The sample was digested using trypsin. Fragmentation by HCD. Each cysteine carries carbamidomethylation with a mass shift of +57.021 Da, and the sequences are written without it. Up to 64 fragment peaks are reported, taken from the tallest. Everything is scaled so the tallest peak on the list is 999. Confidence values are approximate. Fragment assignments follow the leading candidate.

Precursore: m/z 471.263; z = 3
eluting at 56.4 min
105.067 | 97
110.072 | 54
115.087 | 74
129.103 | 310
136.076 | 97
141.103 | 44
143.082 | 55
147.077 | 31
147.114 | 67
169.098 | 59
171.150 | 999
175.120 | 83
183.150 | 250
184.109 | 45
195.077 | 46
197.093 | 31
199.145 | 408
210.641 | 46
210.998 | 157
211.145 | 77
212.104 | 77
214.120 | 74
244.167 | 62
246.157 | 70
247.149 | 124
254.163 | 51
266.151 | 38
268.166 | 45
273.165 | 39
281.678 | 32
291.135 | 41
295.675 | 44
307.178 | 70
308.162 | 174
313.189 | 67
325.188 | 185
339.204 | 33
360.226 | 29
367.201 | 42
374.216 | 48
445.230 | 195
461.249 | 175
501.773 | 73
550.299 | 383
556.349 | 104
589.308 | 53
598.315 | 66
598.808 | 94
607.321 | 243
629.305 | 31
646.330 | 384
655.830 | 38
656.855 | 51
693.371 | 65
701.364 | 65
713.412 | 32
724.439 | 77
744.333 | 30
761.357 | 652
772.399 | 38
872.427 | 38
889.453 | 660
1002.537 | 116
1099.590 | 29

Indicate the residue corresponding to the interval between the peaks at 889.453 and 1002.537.
Gap of 113.084 observed, consistent with residue mass 113.084 for leucine or isoleucine (L/I).

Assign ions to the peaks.
175.120: y1 +R, 246.157: y2 +A, 374.216: y3 +Q, 461.249: y4 +S, 589.308: y5 +Q, 646.330: y6 +G, 761.357: y7 +D, 889.453: y8 +K, 445.230: y8^2+, 1002.537: y9 +I, 501.773: y9^2+, 1099.590: y10 +P, 550.299: y10^2+, 367.201: y10^3+, 607.321: y11^2+ +N, 656.855: y12^2+ +V, 199.145: b2 +VV, 313.189: b3 +N, 629.305: y6-NH3, 744.333: y7-NH3, 872.427: y8-NH3, 598.315: y11-H2O^2+, 598.808: y11-NH3^2+, 171.150: a2, 183.150: int PI-CO, 184.109: int NP-CO, 211.145: int PI, 212.104: int NP, 214.120: int VN, 325.188: int NPI

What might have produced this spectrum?
VVNPIKDGQSQAR
Probability correct: 99%